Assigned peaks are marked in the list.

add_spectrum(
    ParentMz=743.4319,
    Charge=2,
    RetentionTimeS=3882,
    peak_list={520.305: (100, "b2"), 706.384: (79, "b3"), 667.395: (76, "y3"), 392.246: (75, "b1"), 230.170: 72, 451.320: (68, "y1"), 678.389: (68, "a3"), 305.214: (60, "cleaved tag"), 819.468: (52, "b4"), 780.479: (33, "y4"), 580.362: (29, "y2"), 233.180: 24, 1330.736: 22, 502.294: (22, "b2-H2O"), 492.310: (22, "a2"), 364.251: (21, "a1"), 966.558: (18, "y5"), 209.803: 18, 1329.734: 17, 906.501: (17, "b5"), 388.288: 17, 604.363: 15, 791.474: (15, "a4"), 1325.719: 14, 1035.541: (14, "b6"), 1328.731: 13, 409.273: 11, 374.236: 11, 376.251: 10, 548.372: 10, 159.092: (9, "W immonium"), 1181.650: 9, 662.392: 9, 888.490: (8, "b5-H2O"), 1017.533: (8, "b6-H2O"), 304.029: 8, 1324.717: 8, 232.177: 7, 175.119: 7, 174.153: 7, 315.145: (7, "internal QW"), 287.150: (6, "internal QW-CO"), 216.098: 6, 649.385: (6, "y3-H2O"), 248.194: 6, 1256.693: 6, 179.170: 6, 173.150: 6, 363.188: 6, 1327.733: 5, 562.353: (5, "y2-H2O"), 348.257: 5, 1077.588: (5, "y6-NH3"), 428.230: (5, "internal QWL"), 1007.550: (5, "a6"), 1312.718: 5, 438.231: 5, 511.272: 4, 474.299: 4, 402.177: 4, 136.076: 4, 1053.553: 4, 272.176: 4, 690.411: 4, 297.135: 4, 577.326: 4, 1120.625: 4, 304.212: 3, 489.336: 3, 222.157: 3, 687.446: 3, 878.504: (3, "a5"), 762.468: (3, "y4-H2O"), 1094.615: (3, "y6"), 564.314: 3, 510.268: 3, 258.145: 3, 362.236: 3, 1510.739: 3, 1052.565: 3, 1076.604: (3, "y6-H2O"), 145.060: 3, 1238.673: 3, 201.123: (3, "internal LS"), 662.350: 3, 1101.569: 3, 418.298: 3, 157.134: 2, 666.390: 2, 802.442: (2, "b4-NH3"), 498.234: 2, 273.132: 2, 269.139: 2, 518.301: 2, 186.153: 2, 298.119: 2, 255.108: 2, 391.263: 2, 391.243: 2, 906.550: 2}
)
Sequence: [TMTpro]-SQWLSEK[TMTpro] (high)
Modified residues: a TMTpro tag on the N-terminus and a TMTpro tag on K7 | Monoisotopic mass: 1484.8484 Da | Cleavages seen: 6 of 6 | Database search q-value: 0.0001 | Measured neutral mass: 1484.849 Da

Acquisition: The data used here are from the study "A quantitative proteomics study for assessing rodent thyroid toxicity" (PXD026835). The sample derives from Rattus norvegicus. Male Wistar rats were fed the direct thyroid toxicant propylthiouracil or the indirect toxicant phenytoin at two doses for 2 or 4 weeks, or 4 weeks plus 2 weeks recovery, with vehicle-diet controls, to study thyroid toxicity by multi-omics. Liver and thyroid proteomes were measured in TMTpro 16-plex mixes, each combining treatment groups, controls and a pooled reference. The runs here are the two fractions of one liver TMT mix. Conditions of this sample: strain: Wistar (RjHan:WI), male; material: liver; fraction: 2. The proteins had been digested by trypsin. For these measurements the instrument was Q Exactive HF and fragmentation was done by HCD.